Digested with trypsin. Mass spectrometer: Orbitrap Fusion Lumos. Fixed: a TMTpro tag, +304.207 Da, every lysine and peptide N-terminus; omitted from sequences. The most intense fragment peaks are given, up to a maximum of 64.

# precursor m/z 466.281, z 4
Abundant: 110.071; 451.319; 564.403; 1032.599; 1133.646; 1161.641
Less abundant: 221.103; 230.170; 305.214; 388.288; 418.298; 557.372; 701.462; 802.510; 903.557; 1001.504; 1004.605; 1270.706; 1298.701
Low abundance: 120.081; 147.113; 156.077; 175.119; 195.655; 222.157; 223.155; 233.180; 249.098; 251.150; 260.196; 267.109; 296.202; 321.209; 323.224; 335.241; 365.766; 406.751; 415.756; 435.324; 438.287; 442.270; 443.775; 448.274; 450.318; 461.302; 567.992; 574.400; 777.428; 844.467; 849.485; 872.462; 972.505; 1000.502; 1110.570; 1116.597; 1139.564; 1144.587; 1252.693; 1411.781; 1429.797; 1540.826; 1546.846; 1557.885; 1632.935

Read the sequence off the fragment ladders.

Charge 4+ and m/z 466.281 put the neutral mass of the precursor at 1861.095 Da.

Beginning at water plus a proton (19.018), read the y ions from the C-terminus:
y1 451.319: +432.301 = K(+304.21)
y2 564.403: +113.084 = L/I
y3 701.462: +137.059 = H
From the last y ion to the whole peptide (MH+): 1160.64 = an unassigned stretch

The b ladder begins at 1.007 (a proton) and is read from the N-terminus:
b1 418.298: +417.291 = L/I with the terminal +304.21
b2 574.400: +156.102 = R
b4 802.510: +228.110 = tentatively D + L/I, or E + V, or M + P, order unknown
b5 903.557: +101.047 = T
b6 1032.599: +129.042 = E
b7 1161.641: +129.042 = E
b8 1298.701: +137.060 = H
b9 1411.781: +113.080 = L/I
Whole peptide (MH+, less water) minus the last b ion: 432.31 = K(+304.21)

Together the steps give LR[gap 228.110]TEEHLK, with each open stretch written as its mass. I and L are not distinguished.

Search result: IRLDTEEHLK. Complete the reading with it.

LD weighs 228.111, for the gap of 228.110.
Peptide mass: 1861.092 Da (calculated).

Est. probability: 0.99
Ions assigned:
m/z 110.07: immonium H
m/z 223.16: internal HL-CO
m/z 249.10: internal EH-H2O
m/z 251.15: internal HL
m/z 267.11: internal EH
m/z 305.21: cleaved tag
m/z 335.24: b3-H2O++
m/z 406.75: y4-H2O++
m/z 415.76: y4++
m/z 418.30: b1
m/z 451.32: y1
m/z 557.37: b2-NH3
m/z 564.40: y2
m/z 574.40: b2
m/z 701.46: y3
m/z 802.51: b4
m/z 903.56: b5
m/z 1004.61: a6
m/z 1032.60: b6
m/z 1133.65: a7
m/z 1161.64: b7
m/z 1270.71: y8-H2O
m/z 1298.70: b8
m/z 1411.78: b9